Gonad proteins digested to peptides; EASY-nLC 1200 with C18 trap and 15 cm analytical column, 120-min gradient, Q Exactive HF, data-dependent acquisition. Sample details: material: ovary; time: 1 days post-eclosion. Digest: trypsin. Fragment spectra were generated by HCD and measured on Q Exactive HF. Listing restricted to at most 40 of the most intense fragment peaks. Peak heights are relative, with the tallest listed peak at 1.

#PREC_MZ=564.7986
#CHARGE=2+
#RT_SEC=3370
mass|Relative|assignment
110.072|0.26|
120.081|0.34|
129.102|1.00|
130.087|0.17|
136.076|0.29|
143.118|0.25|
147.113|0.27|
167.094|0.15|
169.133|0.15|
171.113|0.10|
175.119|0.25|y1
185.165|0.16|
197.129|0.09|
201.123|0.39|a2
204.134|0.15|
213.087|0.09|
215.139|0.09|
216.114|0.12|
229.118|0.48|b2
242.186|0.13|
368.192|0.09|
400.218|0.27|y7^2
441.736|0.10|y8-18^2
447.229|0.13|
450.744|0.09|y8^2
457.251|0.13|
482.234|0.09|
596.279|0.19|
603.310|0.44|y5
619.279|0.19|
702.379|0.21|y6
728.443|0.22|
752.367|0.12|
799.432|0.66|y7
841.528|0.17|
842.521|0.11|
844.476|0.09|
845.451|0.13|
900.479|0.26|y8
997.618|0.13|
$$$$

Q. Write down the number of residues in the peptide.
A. Peptide length = 10 residues.

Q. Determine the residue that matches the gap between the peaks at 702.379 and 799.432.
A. Observed difference: 97.053. Matching residue: proline (P). Residue mass: 97.053.

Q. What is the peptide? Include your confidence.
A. {"VETPVGELER": "99%"}

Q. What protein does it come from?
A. Beta-catenin-like protein 1 (GEV33_011969, A0A8J6HAG7), residues 886 to 895.